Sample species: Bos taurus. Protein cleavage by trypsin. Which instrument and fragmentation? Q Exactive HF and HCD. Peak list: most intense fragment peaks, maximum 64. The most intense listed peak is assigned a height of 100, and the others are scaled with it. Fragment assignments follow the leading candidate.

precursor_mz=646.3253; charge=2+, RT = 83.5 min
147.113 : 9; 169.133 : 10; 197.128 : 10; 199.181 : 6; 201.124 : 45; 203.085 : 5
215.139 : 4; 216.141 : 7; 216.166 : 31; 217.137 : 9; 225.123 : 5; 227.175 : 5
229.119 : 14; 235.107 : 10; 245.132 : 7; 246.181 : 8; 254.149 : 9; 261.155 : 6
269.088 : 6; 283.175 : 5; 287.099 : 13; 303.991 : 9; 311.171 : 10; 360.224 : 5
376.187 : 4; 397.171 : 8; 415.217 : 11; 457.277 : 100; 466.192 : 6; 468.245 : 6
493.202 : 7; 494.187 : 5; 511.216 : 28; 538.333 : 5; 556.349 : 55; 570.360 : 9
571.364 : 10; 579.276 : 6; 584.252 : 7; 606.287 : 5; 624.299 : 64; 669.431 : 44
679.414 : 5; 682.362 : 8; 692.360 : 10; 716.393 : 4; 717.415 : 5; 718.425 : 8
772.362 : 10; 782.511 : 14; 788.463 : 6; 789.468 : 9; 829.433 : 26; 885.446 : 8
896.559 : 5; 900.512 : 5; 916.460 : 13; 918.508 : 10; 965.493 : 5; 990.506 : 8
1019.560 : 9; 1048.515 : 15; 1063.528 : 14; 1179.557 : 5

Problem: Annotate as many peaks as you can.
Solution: 147.11: y1, 201.12: a2, 229.12: b2, 246.18: y2, 376.19: b3, 415.22: y7(2+), 829.43: y7, 916.46: y8, 1063.53: y9

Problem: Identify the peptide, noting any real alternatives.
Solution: DIFSPLEEDVK
Est. probability: 99%